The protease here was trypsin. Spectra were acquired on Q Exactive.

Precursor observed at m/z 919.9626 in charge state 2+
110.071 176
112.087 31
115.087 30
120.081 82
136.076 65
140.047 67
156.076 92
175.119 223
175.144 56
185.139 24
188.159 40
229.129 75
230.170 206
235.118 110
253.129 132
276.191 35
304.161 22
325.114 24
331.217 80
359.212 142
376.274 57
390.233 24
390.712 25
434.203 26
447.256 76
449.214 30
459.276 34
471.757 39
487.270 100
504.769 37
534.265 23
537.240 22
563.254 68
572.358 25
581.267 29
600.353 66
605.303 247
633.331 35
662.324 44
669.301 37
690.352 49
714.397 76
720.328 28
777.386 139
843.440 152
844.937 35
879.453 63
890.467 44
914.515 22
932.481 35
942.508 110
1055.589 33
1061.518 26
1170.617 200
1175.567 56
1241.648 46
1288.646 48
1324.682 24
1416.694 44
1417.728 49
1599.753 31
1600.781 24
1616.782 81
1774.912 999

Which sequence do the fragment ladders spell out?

For precursor m/z 919.9626 and charge 2+: neutral mass 1837.911 Da.

From a start of water plus a proton (19.018), the y ions read from the C-terminal end:
y1 175.119: +156.101 = R
y2 304.161: +129.042 = E
y? 669.301: +365.140 = a gap of unknown composition
Mass difference, last y ion to MH+: 1169.62 = a gap of unknown composition

b ladder, starting at 1.007 for a proton, read from the N-terminus:
b1 359.212: +358.205 = E with the terminal +229.16
b2 487.270: +128.058 = Q
b3 600.353: +113.083 = L/I
b4 714.397: +114.044 = N
b5 843.440: +129.043 = E
b6 942.508: +99.068 = V
b7 1055.589: +113.081 = L/I
b8 1170.617: +115.028 = D
b9 1241.648: +71.031 = A

Given the precursor mass, the b ion at 1241.648 and the y ion at 304.161 break bonds that are 294.12 apart: tentatively F + M(+15.99), or M + Y, order unknown

From these steps alone: (+229.16)-EQLNEVLDA[294.12 Da]ER. Read L as L or I.

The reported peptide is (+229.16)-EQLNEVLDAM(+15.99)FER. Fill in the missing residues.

M(+15.99)F weighs 294.104, for the gap of 294.12.
Total: 1837.908 Da calculated, 1837.911 Da from the precursor.

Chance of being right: 0.99
Assignments: 112.087 [immonium R-NH3], 120.081 [immonium F], 175.119 [y1], 230.170 [intact tag], 304.161 [y2], 331.217 [a1], 359.212 [b1], 434.203 [y3-NH3], 449.214 [y7 2+], 459.276 [a2], 487.270 [b2], 534.265 [y4-CH4SO], 572.358 [a3], 600.353 [b3], 605.303 [y5-CH4SO], 669.301 [y5], 714.397 [b4], 720.328 [y6-CH4SO], 843.440 [b5], 914.515 [a6], 932.481 [y8-CH4SO], 942.508 [b6], 1055.589 [b7], 1061.518 [y9-CH4SO], 1170.617 [b8], 1175.567 [y10-CH4SO], 1241.648 [b9], 1288.646 [y11-CH4SO]